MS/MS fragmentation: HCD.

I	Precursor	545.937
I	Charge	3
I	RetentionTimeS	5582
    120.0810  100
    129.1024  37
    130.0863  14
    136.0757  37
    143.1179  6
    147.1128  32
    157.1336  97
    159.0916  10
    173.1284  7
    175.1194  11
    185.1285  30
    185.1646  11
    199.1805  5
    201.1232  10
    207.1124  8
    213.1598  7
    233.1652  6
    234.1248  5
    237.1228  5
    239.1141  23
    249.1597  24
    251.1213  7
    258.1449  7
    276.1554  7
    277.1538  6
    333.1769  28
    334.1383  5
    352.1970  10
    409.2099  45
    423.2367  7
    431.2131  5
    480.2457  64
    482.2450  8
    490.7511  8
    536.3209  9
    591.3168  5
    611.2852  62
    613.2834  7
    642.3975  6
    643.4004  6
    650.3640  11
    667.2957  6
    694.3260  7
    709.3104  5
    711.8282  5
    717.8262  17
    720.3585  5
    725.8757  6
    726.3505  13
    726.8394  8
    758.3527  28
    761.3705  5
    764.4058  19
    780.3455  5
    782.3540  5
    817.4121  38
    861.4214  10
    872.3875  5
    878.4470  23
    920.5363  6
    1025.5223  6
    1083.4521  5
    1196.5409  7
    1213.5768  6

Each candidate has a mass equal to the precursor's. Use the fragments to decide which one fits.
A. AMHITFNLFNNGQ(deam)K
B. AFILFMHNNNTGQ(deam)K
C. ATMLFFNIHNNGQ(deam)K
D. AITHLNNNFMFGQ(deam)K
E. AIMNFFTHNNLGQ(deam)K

Chosen: D (AITHLNNNFMFGQ(deam)K). Number of matched b and y ions: 3 for A, 3 for B, 3 for C, 16 for D and 5 for E.

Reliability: 0.99
Fragment ions: 120.0810: F immonium, 129.1024: y1-H2O, 130.0863: y1-NH3, 147.1128: y1, 157.1336: a2, 185.1285: b2, 239.1141: internal TH, 258.1449: y2-H2O, 276.1554: y2, 333.1769: y3, 334.1383: internal FGQ(deam), 352.1970: internal ITH, 423.2367: b4, 431.2131: b8-NH3²⁺, 480.2457: y4, 536.3209: b5, 611.2852: y5, 650.3640: b6, 667.2957: y11-NH3²⁺, 717.8262: y12-NH3²⁺, 726.3505: y12²⁺, 758.3527: y6, 764.4058: b7, 861.4214: b8-NH3, 872.3875: y7, 878.4470: b8, 1025.5223: b9, 1083.4521: y9-NH3, 1196.5409: y10-NH3, 1213.5768: y10